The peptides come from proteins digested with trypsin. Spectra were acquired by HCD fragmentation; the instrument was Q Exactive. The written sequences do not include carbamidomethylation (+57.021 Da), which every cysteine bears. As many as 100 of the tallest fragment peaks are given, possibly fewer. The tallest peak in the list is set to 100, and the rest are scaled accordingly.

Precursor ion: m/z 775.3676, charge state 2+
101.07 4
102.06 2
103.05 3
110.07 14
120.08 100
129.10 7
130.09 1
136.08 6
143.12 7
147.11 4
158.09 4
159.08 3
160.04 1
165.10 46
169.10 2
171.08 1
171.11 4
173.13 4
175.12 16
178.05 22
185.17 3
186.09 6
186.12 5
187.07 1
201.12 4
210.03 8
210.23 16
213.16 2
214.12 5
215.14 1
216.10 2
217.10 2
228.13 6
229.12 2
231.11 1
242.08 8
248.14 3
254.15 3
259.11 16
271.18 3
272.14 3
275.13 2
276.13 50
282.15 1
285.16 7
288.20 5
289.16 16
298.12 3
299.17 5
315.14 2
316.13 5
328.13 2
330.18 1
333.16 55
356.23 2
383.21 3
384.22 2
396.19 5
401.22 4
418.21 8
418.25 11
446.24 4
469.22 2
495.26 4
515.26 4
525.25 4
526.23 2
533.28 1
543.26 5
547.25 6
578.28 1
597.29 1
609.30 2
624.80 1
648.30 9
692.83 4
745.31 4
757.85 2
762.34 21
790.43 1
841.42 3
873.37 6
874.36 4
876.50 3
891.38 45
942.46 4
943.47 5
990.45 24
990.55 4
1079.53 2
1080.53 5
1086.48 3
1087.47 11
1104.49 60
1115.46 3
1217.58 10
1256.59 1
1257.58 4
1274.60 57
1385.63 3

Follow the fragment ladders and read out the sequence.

The precursor, m/z 775.3676 with charge state 2+, has neutral mass 1548.721 Da.

In the y series, reading runs from the C-terminus and begins at water plus a proton (19.018):
y1 175.12: +156.10 = R
y2 289.16: +114.04 = N
y3 418.21: +129.05 = E
y4 547.25: +129.04 = E
y5 648.30: +101.05 = T
y6 762.34: +114.04 = N
y7 891.38: +129.04 = E
y8 990.45: +99.07 = V
y9 1104.49: +114.04 = N
y10 1217.58: +113.09 = L/I
y11 1274.60: +57.02 = G
Spacing between the final y ion and MH+: 275.13 = a gap consistent with F + Q, or K + M(+15.99)

Reading the b ions from the N-terminus, with a proton (1.007) as the start:
b2 276.13: +275.12 = a gap consistent with F + Q, or K + M(+15.99)
b3 333.16: +57.03 = G
b4 446.24: +113.08 = L/I

Partial sequence: [275.12 Da]GLNVENTEENR. Each L may be isoleucine.

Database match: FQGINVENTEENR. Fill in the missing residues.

275.12 = FQ (calculated 275.127)
Whole peptide: calculated 1548.717 Da, measured 1548.721.

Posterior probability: 0.99
Labelled peaks:
101.07: immonium Q
102.06: immonium E
120.08: immonium F
143.12: int(GI-CO)
158.09: y1-NH3
171.11: int(GI)
175.12: y1
186.09: int(QG)
186.12: int(NV-CO)
201.12: int(VE-CO)
214.12: int(NV)
216.10: int(NT)
228.13: int(IN)
229.12: int(VE)
248.14: a2
259.11: b2-NH3
272.14: y2-NH3
276.13: b2
285.16: int(GIN)
289.16: y2
299.17: int(QGI)
315.14: b3-H2O
316.13: b3-NH3
333.16: b3
384.22: int(GINV)
418.21: y3
418.25: a4
446.24: b4
543.26: b5-NH3
547.25: y4
609.30: y10++
648.30: y5
692.83: y12-H2O++
745.31: y6-NH3
762.34: y6
873.37: y7-H2O
874.36: y7-NH3
891.38: y7
990.45: y8
1086.48: y9-H2O
1087.47: y9-NH3
1104.49: y9
1217.58: y10
1256.59: y11-H2O
1257.58: y11-NH3
1274.60: y11
1385.63: y12-NH3